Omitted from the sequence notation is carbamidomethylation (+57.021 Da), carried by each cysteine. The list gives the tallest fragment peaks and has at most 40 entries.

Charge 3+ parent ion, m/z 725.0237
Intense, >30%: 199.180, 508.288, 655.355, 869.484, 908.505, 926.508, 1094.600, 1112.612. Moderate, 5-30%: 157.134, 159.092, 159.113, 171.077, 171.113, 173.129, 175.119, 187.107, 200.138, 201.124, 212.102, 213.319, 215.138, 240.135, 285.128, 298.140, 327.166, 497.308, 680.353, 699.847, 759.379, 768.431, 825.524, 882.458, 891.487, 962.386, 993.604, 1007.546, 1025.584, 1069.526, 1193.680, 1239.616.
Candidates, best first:
1) DGSSNIDCLVSVGTIFGIYR (0.90)
Elemental formula: C94H149N25O32S
Error: -1.3 ppm
Share of listed intensity explained: 64%
Protein's organism: Homo sapiens
What each peak is: y1 = 175.119 | y4 = 508.288 | y5 = 655.355 | y6 = 768.431 | y7 = 869.484 | y8 = 926.508 | y9 = 1025.584 | y10 = 1112.612 | b9 = 962.386 | y8-H2O = 908.505 | y10-H2O = 1094.600 | y11-H2O = 1193.680 | int VS-CO = 159.113 | int GI = 171.113 | int VS = 187.107 | int TI = 215.138

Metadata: Organism: Homo sapiens. Conditions of this sample: material: lung tissue; clinical group: lung adenocarcinoma tumor; method: nanoLC-MS/MS, Q Exactive Plus, data-dependent, label-free. Fragmentation was done with HCD.